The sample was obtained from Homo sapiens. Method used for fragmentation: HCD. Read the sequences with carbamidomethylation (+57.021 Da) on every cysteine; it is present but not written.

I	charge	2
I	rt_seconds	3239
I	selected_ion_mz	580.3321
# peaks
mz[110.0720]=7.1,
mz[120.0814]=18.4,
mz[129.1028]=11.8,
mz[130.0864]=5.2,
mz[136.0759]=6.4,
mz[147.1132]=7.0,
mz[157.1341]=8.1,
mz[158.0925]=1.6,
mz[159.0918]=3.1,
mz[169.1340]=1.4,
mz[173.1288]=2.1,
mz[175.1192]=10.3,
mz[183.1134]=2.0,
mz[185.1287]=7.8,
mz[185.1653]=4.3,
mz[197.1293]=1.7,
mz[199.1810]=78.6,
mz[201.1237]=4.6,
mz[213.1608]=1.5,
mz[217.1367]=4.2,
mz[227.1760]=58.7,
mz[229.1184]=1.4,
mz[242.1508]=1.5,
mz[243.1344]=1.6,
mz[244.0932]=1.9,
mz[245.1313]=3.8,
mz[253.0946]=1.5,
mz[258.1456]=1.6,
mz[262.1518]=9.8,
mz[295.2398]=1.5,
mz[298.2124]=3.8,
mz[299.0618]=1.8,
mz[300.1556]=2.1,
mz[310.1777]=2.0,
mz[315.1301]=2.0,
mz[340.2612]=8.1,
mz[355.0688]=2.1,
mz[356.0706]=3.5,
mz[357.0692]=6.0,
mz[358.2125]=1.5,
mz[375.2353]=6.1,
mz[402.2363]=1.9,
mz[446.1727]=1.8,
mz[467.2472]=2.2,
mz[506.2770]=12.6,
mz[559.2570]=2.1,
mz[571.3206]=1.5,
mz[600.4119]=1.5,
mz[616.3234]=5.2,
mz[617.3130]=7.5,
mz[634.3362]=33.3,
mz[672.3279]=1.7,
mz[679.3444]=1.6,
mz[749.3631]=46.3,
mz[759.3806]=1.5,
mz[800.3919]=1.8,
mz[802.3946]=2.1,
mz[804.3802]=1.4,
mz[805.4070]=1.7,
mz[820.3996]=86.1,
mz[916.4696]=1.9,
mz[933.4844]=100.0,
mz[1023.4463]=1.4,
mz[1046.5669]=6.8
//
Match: LLLADQMISR [99%]
Mods: none
Calculated monoisotopic mass: 1158.6431 Da
Share of listed intensity explained: 82%
Cleavages seen: 9 of 9
Neutral mass: 1158.650 Da
Order taken from the database: none
Fragment assignments: 933.4844 [y8], 820.3996 [y7], 199.1810 [a2], 227.1760 [b2], 749.3631 [y6], 634.3362 [y5], 506.2770 [y4], 175.1192 [y1], 262.1518 [y2], 340.2612 [b3], 157.1341 [internal LA-28], 185.1287 [internal LA], 617.3130 [y5-17], 1046.5669 [y9], 375.2353 [y3], 616.3234 [y5-18], 201.1237 [internal IS], 217.1367 [internal MI-28], 245.1313 [internal MI], 298.2124 [internal LLA], 467.2472 [y8(2+)], 173.1288 [internal IS-28], 300.1556 [internal LAD], 802.3946 [y7-18], 315.1301 [internal ADQ], 183.1134 [internal IS-18], 244.0932 [internal DQ], 446.1727 [internal ADQM], 158.0925 [y1-17], 358.2125 [y3-17], 571.3206 [p-18(2+)]